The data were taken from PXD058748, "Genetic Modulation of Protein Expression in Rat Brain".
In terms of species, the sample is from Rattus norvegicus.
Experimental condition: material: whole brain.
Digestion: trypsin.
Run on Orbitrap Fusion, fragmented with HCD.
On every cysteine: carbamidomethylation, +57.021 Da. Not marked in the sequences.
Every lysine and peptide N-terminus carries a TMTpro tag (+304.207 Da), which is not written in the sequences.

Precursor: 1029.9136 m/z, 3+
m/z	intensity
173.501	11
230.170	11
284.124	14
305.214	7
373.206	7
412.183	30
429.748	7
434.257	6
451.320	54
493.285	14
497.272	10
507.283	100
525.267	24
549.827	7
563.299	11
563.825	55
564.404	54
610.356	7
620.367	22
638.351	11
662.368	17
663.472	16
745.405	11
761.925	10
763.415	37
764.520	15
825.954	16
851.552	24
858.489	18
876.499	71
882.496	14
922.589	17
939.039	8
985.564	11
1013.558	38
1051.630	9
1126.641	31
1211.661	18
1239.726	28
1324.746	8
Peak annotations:
mz,ion
507.283,b6++
876.499,b5
563.825,b7++
451.320,y1
564.404,y2
1013.558,b6
763.415,b4
1126.641,b7
412.183,int(PGEQ)
1239.726,b8
525.267,int(PGEQL)
851.552,y5
620.367,b8++
858.489,b5-H2O
1211.661,y8
662.368,b3
922.589,y6
663.472,y3
825.954,b12++
764.520,y4
882.496,b13++
284.124,int(PGE)
638.351,int(PGEQLL)
563.299,b2
745.405,b4-H2O
985.564,a6
761.925,b11++
1051.630,y7
1324.746,y9
939.039,b14++
305.214,cleaved tag
434.257,b1
Best candidate: EEVTLHLLPGEQLLCEASTVLK
Reliability: 0.99
Alternatives: none in contention
PTMs: only the fixed ones | Molecular formula: C125[13C]14H233N29[15N]4O42S | Error: +0.2 ppm | Matched intensity: 92% | Bonds covered: 19 of 21 | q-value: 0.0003